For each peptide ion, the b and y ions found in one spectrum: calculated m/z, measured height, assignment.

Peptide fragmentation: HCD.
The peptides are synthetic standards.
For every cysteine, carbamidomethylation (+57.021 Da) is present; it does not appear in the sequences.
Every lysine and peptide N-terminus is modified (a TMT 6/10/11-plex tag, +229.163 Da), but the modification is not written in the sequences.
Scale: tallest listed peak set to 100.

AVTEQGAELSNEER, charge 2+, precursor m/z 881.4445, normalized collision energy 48
-----
175.119 56 "y1"
301.207 100 "b1"
304.162 33 "y2"
400.276 39 "b2"
433.204 4 "y3"
501.323 18 "b3"
547.247 4 "y4"
630.366 18 "b4"
634.279 4 "y5"
747.363 6 "y6"
758.425 8 "b5"
815.446 12 "b6"
886.483 5 "b7"
1004.464 2 "y9"
1015.526 4 "b8"
1132.523 1 "y10"
1362.613 1 "y12"
-----

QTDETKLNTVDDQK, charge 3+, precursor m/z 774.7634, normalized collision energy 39
-----
358.229 42 "b1"
376.276 39 "y1"
459.276 12 "b2"
504.334 100 "y2"
574.303 70 "b3"
581.329 33 "b6++"
619.361 43 "y3"
637.871 15 "b7++"
694.893 36 "b8++"
703.346 19 "b4"
734.388 32 "y4"
745.417 16 "b9++"
759.948 4 "y9++"
794.951 7 "b10++"
804.394 12 "b5"
810.472 8 "y10++"
833.457 16 "y5"
852.464 26 "b11++"
874.993 18 "y11++"
909.978 33 "b12++"
932.507 8 "y12++"
934.504 14 "y6"
974.007 4 "b13++"
983.031 13 "y13++"
1048.547 12 "y7"
1161.652 10 "b6"
1388.779 2 "b8"
-----

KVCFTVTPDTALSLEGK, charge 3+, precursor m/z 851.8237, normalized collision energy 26
-----
294.218 2 "b1++"
343.752 3 "b2++"
376.276 10 "y1"
423.767 10 "b3++"
433.297 50 "y2"
497.301 16 "b4++"
547.825 69 "b5++"
562.340 45 "y3"
587.428 7 "b1"
597.359 65 "b6++"
630.356 5 "y10++"
647.883 100 "b7++"
675.424 31 "y4"
680.880 2 "y11++"
686.497 5 "b2"
753.923 26 "b9++"
762.456 67 "y5"
804.447 19 "b10++"
839.966 22 "b11++"
846.527 4 "b3"
875.540 27 "y6"
896.508 9 "b12++"
940.024 5 "b13++"
946.577 12 "y7"
993.596 5 "b4"
1047.625 11 "y8"
1061.087 2 "b15++"
1094.643 12 "b5"
1162.652 5 "y9"
1193.712 16 "b6"
1259.704 37 "y10"
1294.759 23 "b7"
1360.752 8 "y11"
1459.821 2 "y12"
1506.839 2 "b9"
1560.868 1 "y13"
1678.924 1 "b11"
-----

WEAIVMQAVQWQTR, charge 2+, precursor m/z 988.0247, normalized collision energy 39
-----
175.119 34 "y1"
276.167 8 "y2"
404.225 10 "y3"
416.250 59 "b1"
545.292 100 "b2"
574.287 2 "y9++"
590.305 16 "y4"
616.329 98 "b3"
718.363 13 "y5"
729.413 89 "b4"
817.432 11 "y6"
828.482 67 "b5"
888.469 18 "y7"
959.522 25 "b6"
1016.527 15 "y8"
1087.581 18 "b7"
1147.568 31 "y9"
1158.618 18 "b8"
1246.636 33 "y10"
1257.686 10 "b9"
1359.720 16 "y11"
1385.745 3 "b10"
1430.757 25 "y12"
1559.800 15 "y13"
-----

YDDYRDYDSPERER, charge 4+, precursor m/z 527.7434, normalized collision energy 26
-----
175.119 1 "y1"
230.635 1 "y3++"
387.199 36 "y6++"
495.895 100 "y11+++"
508.260 3 "b2"
526.244 2 "y8++"
529.243 1 "b6++"
534.238 4 "y12+++"
583.757 2 "y9++"
623.287 41 "b3"
645.285 1 "b13+++"
668.288 17 "b8++"
711.804 1 "b9++"
-----

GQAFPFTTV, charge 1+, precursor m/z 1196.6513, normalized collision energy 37
-----
219.134 3 "y2"
287.192 20 "b1"
320.182 1 "y3"
415.250 86 "b2"
486.287 100 "b3"
564.303 2 "y5"
633.356 48 "b4"
730.409 3 "b5"
877.477 4 "b6"
978.525 2 "b7"
-----

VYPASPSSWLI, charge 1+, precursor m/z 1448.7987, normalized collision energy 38
-----
245.186 2 "y2"
329.239 100 "b1"
492.302 85 "b2"
589.355 9 "b3"
660.392 25 "b4"
702.382 2 "y6"
747.424 20 "b5"
931.509 4 "b7"
1018.541 6 "b8"
1204.620 2 "b9"
-----